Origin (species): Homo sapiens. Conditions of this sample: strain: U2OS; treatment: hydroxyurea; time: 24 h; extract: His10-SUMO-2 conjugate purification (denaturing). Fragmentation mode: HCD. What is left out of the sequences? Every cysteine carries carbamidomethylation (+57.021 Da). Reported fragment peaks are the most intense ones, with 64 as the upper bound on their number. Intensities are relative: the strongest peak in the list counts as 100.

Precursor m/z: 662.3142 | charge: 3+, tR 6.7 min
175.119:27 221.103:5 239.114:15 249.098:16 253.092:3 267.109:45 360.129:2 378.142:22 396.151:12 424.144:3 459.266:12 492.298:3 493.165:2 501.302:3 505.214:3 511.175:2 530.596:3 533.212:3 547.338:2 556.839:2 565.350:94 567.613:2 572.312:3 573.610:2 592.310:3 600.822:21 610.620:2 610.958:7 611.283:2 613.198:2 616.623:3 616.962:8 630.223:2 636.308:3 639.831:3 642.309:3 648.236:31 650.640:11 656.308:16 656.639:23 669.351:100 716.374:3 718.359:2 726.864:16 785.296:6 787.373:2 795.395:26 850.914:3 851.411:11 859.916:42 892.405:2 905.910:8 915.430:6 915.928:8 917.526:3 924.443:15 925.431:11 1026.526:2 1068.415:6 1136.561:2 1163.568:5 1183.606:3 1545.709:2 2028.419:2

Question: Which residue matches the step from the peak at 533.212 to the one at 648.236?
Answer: Subtraction gives 115.024, which matches the residue mass of aspartate (D) (115.027).

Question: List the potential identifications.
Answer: HEEHDHGPEALHRQHR
Match confidence: 99%

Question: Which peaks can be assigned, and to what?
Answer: y1 at 175.119, a2 at 239.114, b2-H2O at 249.098, internal HD at 253.092, b2 at 267.109, b3-H2O at 378.142, b3 at 396.151, y7++ at 459.266, a4 at 505.214, internal EEHD at 511.175, y13+++ at 530.596, b4 at 533.212, y9++ at 572.312, y14+++ at 573.610, y10-NH3++ at 592.310, y10++ at 600.822, y15+++ at 616.623, b5-H2O at 630.223, b5 at 648.236, p-H2O+++ at 656.308, p-NH3+++ at 656.639, y11++ at 669.351, y5-NH3 at 716.374, y12-NH3++ at 718.359, y12++ at 726.864, b6 at 785.296, y13++ at 795.395, y14-H2O++ at 850.914, y14-NH3++ at 851.411, y14++ at 859.916, b15++ at 905.910, y15-H2O++ at 915.430, y15-NH3++ at 915.928, y7 at 917.526, y15++ at 924.443, b9 at 1068.415, y10-NH3 at 1183.606, b13 at 1545.709